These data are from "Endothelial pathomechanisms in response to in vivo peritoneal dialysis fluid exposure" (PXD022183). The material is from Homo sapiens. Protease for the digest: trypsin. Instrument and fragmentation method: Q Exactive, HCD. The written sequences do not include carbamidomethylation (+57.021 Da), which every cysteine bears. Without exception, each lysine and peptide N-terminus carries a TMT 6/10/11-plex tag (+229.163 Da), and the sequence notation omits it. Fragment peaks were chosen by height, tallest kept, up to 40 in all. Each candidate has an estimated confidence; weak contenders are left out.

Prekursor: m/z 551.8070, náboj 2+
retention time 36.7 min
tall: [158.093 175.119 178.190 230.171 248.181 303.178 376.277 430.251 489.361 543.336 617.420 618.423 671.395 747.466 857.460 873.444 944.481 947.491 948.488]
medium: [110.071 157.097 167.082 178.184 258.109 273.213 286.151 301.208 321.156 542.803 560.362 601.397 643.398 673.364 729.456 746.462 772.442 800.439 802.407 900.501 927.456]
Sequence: AELQEGAR
Match probability: 0.99
Modifications: only the fixed ones
Bond coverage: 7 of 7
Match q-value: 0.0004
Taxon: Homo sapiens
Measured neutral mass: 1101.599 Da
Residues the ladder does not order: none
Identified fragments:
mz,ion
158.093,y1-NH3
175.119,y1
230.171,intact tag
258.109,int EGA
273.213,a1
286.151,y3-NH3
301.208,b1
303.178,y3
430.251,b2
542.803,precursor-H2O++
543.336,b3
643.398,a4
671.395,b4
673.364,y6
772.442,a5
800.439,b5
802.407,y7
857.460,b6